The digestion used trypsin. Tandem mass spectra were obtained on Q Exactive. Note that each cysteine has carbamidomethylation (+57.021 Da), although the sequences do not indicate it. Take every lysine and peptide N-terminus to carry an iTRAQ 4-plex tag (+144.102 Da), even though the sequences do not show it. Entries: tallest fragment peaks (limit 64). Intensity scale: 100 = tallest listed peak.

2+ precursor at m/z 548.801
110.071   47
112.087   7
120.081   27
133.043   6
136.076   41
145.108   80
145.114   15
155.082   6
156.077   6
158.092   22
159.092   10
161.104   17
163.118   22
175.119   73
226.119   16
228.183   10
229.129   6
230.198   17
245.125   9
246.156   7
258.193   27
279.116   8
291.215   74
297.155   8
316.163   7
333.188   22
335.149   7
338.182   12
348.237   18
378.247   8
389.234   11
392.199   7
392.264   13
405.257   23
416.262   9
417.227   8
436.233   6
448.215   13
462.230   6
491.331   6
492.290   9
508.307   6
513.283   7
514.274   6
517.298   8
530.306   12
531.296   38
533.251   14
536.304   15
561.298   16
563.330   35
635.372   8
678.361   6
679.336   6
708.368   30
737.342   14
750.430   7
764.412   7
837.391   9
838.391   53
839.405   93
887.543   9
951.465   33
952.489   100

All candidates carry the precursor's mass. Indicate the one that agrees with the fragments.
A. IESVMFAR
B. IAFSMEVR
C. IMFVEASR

C
Compare the matched b and y ions: 4 for A, 4 for B and 11 for C.

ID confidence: very high, 99%
Fragment annotation: {"839.405": "y7", "145.108": "intact tag", "175.119": "y1", "708.368": "y6", "120.081": "immonium F", "258.193": "b1", "158.092": "y1-NH3", "333.188": "y3", "230.198": "a1", "561.298": "y5", "536.304": "b3", "389.234": "b2", "245.125": "y2-NH3", "635.372": "b4", "764.412": "b5", "112.087": "immonium R-NH3", "316.163": "y3-NH3", "462.230": "y4", "508.307": "a3"}